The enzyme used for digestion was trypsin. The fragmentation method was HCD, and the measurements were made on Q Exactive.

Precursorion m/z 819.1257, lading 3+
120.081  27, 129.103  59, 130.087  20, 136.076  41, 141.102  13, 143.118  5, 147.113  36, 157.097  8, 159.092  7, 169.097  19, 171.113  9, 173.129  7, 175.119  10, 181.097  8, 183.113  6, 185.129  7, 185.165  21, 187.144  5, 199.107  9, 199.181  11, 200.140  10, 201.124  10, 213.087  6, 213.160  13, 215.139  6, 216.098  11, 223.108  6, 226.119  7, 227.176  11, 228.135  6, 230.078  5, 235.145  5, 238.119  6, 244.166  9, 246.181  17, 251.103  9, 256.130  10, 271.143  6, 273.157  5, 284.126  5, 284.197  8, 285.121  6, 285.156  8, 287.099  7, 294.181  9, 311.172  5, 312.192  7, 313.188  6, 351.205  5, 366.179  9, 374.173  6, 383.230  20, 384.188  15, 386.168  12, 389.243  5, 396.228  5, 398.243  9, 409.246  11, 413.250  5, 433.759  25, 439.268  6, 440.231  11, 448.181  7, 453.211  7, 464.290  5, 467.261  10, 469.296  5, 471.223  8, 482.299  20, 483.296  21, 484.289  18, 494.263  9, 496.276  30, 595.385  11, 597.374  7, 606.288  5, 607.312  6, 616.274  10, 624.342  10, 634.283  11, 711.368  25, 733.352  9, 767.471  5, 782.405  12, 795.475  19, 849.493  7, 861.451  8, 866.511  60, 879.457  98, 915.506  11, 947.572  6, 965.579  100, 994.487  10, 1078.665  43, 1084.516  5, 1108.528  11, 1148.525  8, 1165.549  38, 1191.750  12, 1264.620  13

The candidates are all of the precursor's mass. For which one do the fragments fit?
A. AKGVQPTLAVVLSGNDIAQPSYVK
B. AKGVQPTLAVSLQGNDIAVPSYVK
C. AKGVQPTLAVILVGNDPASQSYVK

Candidate C. Looking at matched b and y ions, we get 12 for A, 12 for B and 23 for C.

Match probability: 99%
Matched peaks: 147.11 y1 | 246.18 y2 | 409.25 y3 | 496.28 y4 | 624.34 y5 | 711.37 y6 | 782.41 y7 | 879.46 y8 | 440.23 y8++ | 994.49 y9 | 1108.53 y10 | 1165.55 y11 | 1264.62 y12 | 200.14 b2 | 484.29 b5 | 795.48 b8 | 398.24 b8++ | 866.51 b9 | 433.76 b9++ | 965.58 b10 | 483.30 b10++ | 1078.67 b11 | 1191.75 b12 | 129.10 y1-H2O | 130.09 y1-NH3 | 607.31 y5-NH3 | 861.45 y8-H2O | 1148.53 y11-NH3 | 183.11 b2-NH3 | 120.08 b3-H2O++ | 467.26 b5-NH3 | 947.57 b10-H2O | 141.10 int. PA-CO | 143.12 int. AV-CO | 157.10 int. GV | 169.10 int. PA | 171.11 int. AV | 181.10 int. PT-H2O | 185.13 int. LA | 185.17 int. VI-CO | 187.14 int. TL-CO | 199.11 int. PT | 199.18 int. IL-CO | 213.09 int. DP | 213.16 int. VI | 215.14 int. TL | 216.10 int. SQ | 223.11 int. SY-CO | 226.12 int. QP | 227.18 int. IL | 228.14 int. VQ | 230.08 int. ND | 238.12 int. PAS-H2O | 251.10 int. SY | 256.13 int. PAS | 271.14 int. VGN | 284.13 int. DPA | 284.20 int. LAV | 285.16 int. GVQ | 287.10 int. GND | 294.18 int. PTL-H2O | 312.19 int. PTL | 383.23 int. PTLA | 384.19 int. PASQ | 386.17 int. VGND | 413.25 int. KGVQ | 471.22 int. PASQS | 482.30 int. PTLAV | 595.39 int. PTLAVI | 634.28 int. PASQSY | 136.08 imm(Y)